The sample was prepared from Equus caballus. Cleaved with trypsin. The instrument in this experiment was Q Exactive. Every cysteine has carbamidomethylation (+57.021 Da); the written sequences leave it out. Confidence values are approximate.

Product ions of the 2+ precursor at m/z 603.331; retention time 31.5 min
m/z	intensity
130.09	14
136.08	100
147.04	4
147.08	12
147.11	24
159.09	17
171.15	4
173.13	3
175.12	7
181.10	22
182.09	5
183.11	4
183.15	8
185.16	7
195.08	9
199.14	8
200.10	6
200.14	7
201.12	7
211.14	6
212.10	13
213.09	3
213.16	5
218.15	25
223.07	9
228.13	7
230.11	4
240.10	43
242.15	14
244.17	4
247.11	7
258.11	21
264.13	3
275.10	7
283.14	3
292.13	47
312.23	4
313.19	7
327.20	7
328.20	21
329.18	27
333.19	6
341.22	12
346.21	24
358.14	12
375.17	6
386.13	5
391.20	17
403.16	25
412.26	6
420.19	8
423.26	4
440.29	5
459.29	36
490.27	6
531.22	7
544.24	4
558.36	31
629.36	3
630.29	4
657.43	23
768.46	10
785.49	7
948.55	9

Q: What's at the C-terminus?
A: The residue is lysine (K).

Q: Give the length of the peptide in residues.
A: Length: 10 residues.

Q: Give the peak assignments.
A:
147.11 → y1
218.15 → y2
346.21 → y3
459.29 → y4
558.36 → y5
657.43 → y6
785.49 → y7
948.55 → y8
258.11 → b2
130.09 → y1-NH3
200.14 → y2-H2O
201.12 → y2-NH3
328.20 → y3-H2O
329.18 → y3-NH3
768.46 → y7-NH3
240.10 → b2-H2O
403.16 → b3-H2O
531.22 → b4-H2O
630.29 → b5-H2O
230.11 → a2
171.15 → int. VV-CO
185.16 → int. VI-CO
199.14 → int. VV
200.10 → int. QA
213.16 → int. VI
228.13 → int. QV
242.15 → int. IQ
264.13 → int. QY-CO
292.13 → int. QY
312.23 → int. VVI
313.19 → int. IQA
327.20 → int. QVV
341.22 → int. VIQ
391.20 → int. YQV
412.26 → int. VIQA
420.19 → int. QYQ
440.29 → int. QVVI
490.27 → int. YQVV
136.08 → imm Y

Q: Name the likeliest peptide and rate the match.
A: EQYQVVIQAK
P(correct): 99%

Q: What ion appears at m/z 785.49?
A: Peak m/z 785.49 -> y7: the last 7 residues (QVVIQAK), charge 1+.

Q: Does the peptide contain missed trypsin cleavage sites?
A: None present.